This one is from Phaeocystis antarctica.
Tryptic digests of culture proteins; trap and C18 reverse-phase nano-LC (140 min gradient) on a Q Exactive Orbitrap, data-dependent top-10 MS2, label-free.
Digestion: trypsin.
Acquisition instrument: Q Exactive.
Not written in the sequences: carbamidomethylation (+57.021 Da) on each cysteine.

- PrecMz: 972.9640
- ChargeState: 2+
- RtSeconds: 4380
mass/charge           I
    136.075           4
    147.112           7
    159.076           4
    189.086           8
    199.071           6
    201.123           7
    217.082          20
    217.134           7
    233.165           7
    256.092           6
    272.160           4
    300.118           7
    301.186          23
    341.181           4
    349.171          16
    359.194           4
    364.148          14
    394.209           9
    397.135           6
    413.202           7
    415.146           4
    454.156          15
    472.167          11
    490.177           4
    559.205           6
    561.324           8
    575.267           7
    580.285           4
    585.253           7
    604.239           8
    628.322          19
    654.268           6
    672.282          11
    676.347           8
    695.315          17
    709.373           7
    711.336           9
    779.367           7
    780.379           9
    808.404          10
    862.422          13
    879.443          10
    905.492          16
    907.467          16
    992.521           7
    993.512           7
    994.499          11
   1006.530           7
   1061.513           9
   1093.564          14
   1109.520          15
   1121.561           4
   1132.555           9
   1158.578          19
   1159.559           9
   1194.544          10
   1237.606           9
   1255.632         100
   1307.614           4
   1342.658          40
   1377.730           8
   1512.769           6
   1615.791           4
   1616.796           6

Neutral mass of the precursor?
That works out to 1943.913 Da: (m/z − 1.00728) × 2.

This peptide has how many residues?
Residue count: 18.

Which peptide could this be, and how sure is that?
ESDTGLSPPAQWDLVSDK [confident, 98%]

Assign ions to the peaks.
147.112: y_1
349.171: y_3
561.324: y_5
676.347: y_6
862.422: y_7
1061.513: y_9
1158.578: y_10
1255.632: y_11
628.322: y_11(2+)
1342.658: y_12
1512.769: y_14
217.082: b_2
490.177: b_5
1237.606: y_11-H2O
199.071: b_2-H2O
415.146: b_4-H2O
472.167: b_5-H2O
585.253: b_6-H2O
672.282: b_7-H2O
189.086: a_2
159.076: int(TG)
201.123: int(LS)
272.160: int(TGL)
359.194: int(TGLS)
394.209: int(PPAQ)
580.285: int(PPAQW)
695.315: int(PPAQWD)